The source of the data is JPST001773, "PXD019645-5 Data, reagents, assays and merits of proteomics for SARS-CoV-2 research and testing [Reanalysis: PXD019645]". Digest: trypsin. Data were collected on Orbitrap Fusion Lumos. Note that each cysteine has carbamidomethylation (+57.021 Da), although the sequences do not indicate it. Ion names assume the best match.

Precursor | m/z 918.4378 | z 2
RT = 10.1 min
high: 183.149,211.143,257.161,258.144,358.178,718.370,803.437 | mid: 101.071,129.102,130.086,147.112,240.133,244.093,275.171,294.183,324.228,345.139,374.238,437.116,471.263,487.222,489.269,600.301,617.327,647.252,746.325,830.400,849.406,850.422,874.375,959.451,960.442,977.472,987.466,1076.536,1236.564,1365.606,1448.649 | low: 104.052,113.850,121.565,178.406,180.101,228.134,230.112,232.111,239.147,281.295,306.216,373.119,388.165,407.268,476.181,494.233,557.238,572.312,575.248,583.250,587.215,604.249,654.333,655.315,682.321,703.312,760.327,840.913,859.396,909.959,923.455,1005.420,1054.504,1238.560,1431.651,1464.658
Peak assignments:
101.071,imm. Q
104.052,imm. M
129.102,y1-H2O
130.086,y1-NH3
147.112,y1
183.149,a2
211.143,b2
228.134,internal-VQ
230.112,internal-TQ
244.093,internal-QD
257.161,y2-H2O
258.144,y2-NH3
275.171,y2
306.216,b3-H2O
324.228,b3
345.139,internal-TQD
358.178,internal-PLM[+15.9949]
374.238,y3
388.165,internal-CVQ
437.116,internal-M[+15.9949]EC
471.263,b4
476.181,internal-MTQD
487.222,internal-PLM[+15.9949]E
489.269,y4
572.312,a5
600.301,b5
617.327,y5
647.252,internal-PLM[+15.9949]EC
718.370,y6
760.327,b6
849.406,y7
859.396,b7
959.451,y8-H2O
960.442,y8-NH3
977.472,y8
987.466,b8
1054.504,b9-CH4SO
1076.536,y9
1236.564,y10
1365.606,y11
1448.649,y12-CH4SO
Top candidate: LPLM[+15.9949]ECVQMTQDVQK
How sure: 99%
Not ruled out: none found
Molecular formula: C76H130N20O26S3
Calculated monoisotopic mass: 1834.8627 Da
Explained intensity: 71%
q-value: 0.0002
Residues the ladder does not order: L1-P2